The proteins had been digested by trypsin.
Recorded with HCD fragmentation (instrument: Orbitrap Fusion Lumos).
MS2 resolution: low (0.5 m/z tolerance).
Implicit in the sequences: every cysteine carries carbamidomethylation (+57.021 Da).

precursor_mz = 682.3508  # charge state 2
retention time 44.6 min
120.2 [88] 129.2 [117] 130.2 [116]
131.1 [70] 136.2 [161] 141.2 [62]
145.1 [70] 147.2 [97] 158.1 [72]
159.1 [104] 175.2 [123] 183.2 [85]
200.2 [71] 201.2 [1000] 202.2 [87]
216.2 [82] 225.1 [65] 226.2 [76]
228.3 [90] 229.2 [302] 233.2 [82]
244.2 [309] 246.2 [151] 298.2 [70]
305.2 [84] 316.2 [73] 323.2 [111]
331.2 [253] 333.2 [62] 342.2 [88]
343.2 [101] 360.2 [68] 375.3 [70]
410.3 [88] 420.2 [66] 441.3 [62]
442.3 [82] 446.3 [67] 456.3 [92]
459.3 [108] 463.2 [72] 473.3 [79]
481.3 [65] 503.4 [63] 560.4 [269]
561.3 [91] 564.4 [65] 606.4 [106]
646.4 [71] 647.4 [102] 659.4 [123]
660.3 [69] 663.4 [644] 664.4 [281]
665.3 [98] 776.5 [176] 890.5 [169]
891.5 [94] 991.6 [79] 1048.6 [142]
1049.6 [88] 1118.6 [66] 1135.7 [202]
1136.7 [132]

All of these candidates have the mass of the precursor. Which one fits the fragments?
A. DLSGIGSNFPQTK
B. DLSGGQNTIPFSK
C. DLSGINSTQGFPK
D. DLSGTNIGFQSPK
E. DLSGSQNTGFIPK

DLSGTNIGFQSPK, listed as D. For the b and y ions, the match counts are 8 for A, 6 for B, 7 for C, 13 for D and 10 for E.

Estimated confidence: near certain, 99%
What each peak is: 120.2 -> imm F, 129.2 -> y1-H2O, 147.2 -> y1, 201.2 -> a2, 226.2 -> y2-H2O, 229.2 -> b2, 244.2 -> y2, 298.2 -> b3-H2O, 316.2 -> b3, 331.2 -> y3, 441.3 -> y4-H2O, 442.3 -> y4-NH3, 446.3 -> a5, 456.3 -> b5-H2O, 459.3 -> y4, 560.4 -> a6, 606.4 -> y5, 646.4 -> y6-NH3, 663.4 -> y6, 664.4 -> y6+i, 776.5 -> y7, 890.5 -> y8, 891.5 -> y8+i, 991.6 -> y9, 1048.6 -> y10, 1049.6 -> y10+i, 1118.6 -> y11-NH3, 1135.7 -> y11, 1136.7 -> y11+i